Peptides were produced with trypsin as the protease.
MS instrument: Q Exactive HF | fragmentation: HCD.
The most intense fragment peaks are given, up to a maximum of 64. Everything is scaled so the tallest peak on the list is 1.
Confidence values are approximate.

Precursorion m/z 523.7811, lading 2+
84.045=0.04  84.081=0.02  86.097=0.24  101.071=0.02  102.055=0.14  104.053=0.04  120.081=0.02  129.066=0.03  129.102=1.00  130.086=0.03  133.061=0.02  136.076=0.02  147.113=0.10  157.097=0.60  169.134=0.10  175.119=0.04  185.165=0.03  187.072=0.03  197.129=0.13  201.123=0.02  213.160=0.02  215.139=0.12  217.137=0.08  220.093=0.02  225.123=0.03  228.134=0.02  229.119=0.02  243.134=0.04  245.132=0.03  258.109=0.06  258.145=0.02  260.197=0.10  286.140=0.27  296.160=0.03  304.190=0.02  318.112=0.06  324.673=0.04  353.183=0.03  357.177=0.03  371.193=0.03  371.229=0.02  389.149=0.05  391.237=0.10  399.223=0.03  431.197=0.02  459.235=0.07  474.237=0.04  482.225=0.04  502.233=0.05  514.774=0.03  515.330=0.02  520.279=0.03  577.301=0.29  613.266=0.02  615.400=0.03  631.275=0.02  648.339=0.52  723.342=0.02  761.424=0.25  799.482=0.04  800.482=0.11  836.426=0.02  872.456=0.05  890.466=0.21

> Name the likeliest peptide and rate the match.
1. GVEIAGEMLK [high, 99%]

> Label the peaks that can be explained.
84.045 (imm(E-H2O)), 84.081 (imm(K-NH3)), 86.097 (imm(L/I)), 101.071 (int AG-CO), 102.055 (imm(E)), 104.053 (imm(M)), 129.066 (int AG), 129.102 (a2), 130.086 (y1-NH3), 147.113 (y1), 157.097 (b2), 187.072 (int GE), 201.123 (int VE-CO), 215.139 (int EI-CO), 217.137 (int ML-CO), 225.123 (int EI-H2O), 229.119 (int VE), 243.134 (int EI), 245.132 (int ML), 258.109 (int AGE), 258.145 (a3), 260.197 (y2), 286.140 (b3), 318.112 (int GEM), 324.673 (y6²⁺), 371.193 (int EIAG), 371.229 (a4), 389.149 (int AGEM), 391.237 (y3), 399.223 (b4), 431.197 (int GEML), 514.774 (precursor-H2O²⁺), 520.279 (y4), 577.301 (y5), 648.339 (y6), 761.424 (y7), 872.456 (y8-H2O), 890.466 (y8)

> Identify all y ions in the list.
y1, y2, y3, y4, y5, y6, y7 and y8.

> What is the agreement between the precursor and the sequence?
The m/z calculates to 523.7812, so the error is -0.1 ppm.

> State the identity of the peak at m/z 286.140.
m/z 286.140 is labelled b3, which refers to the first 3 residues (GVE), charge 1+.